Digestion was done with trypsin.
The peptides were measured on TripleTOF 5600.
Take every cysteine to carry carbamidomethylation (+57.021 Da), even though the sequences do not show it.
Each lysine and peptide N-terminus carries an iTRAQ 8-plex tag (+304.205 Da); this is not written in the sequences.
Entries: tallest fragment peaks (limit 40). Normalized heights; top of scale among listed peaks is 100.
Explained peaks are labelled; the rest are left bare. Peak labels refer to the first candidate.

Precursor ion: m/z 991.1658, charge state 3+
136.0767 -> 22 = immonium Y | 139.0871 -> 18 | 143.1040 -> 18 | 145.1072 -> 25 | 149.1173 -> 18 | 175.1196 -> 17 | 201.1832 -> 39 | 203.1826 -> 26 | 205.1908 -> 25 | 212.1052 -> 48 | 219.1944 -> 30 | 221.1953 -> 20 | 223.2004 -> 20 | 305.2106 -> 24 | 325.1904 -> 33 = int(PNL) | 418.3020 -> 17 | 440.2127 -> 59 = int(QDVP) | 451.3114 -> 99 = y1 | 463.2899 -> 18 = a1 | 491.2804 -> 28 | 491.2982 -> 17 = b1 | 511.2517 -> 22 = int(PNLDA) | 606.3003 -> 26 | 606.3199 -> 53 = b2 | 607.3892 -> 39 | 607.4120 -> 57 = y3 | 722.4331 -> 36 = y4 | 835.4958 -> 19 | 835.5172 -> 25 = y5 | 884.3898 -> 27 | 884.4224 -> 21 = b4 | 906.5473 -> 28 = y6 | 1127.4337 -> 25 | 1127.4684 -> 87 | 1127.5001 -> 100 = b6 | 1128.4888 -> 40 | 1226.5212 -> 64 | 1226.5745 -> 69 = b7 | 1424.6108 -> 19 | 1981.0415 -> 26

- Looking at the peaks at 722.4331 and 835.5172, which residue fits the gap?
  Gap: 113.0841 | Match: leucine or isoleucine (L/I) | Residue mass: 113.0841

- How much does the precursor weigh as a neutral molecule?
  M = (m/z − 1.00728) × 3 = 2970.476 Da.

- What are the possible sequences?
  WDYDQDVPTPNLDAMALDGVK
Estimated probability: 99%

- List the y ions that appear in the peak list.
  y1, y3, y4, y5 and y6.

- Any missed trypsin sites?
  None present.

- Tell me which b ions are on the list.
  b1, b2, b4, b6 and b7.